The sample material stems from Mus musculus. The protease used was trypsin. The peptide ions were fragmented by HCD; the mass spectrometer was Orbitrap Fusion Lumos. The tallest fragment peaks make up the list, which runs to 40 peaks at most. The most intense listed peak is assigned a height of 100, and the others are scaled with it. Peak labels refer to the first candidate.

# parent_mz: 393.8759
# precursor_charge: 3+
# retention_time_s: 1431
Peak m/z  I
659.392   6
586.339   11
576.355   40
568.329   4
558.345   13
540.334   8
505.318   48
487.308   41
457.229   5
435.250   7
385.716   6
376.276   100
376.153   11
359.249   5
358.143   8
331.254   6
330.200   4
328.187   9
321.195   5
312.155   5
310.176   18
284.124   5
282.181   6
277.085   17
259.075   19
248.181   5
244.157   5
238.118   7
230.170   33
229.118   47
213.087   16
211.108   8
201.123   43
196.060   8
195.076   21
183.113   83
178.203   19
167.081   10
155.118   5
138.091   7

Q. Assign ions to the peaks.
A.
376.276  y1 +K(+229.16)
505.318  y2 +E
576.355  y3 +A
229.118  b2 +EV
328.187  b3 +V
457.229  b4 +E
359.249  y1-NH3
487.308  y2-H2O
244.157  y2-H2O++
558.345  y3-H2O
659.392  y4-CH4SO
211.108  b2-H2O
310.176  b3-H2O
201.123  a2
259.075  internal-EM(+15.99)-H2O
277.085  internal-EM(+15.99)
358.143  internal-VEM(+15.99)-H2O
376.153  internal-VEM(+15.99)
230.170  cleaved tag

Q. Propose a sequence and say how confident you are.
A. EVVEM(+15.99)AEK(+229.16)
Probability: 99%

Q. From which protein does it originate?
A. Phytanoyl-CoA dioxygenase, peroxisomal (Phyh, O35386), residues 303 to 310.

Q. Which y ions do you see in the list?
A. y1, y2 and y3.

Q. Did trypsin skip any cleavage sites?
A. None.

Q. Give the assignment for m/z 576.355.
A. m/z 576.355 is y3: the last 3 residues (AEK), charge 1+.